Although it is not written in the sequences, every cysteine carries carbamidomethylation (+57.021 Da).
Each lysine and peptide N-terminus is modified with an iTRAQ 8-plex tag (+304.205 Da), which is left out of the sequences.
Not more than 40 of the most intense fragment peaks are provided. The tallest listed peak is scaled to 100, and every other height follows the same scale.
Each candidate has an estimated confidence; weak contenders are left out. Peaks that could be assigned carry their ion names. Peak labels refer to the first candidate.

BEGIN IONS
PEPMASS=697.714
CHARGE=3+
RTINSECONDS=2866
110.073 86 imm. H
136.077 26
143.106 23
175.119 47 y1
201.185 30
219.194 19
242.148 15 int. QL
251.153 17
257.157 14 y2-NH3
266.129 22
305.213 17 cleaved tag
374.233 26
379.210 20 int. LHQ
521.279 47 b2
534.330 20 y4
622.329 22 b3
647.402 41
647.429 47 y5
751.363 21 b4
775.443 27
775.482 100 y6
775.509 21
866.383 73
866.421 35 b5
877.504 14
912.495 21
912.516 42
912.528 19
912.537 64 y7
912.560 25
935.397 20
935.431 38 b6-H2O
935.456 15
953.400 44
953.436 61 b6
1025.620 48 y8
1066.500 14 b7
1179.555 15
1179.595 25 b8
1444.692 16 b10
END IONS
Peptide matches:
1. SETEDSILHQLFIVR (confident)
Modifications: only the fixed ones | Elemental formula: C86[13C]7H151N24[15N]O29 | Intensity explained: 58% | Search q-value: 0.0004 | Source protein: Adaptor protein, phosphotyrosine interacting with PH domain and leucine zipper 1 (APPL1, A0ABI7ZPM7) | Residues: 490-504 | Order not fixed by the main ion series: S1-E2, F12-V14

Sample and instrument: The sample was sourced from Felis catus. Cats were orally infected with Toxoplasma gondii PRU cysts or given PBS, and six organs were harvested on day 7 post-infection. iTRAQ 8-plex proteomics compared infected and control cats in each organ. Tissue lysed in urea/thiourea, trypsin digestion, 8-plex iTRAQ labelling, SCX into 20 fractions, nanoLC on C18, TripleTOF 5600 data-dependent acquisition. The sample: time: 7 days post-infection. Peptides were produced with trypsin as the protease. Acquisition instrument: TripleTOF 5600.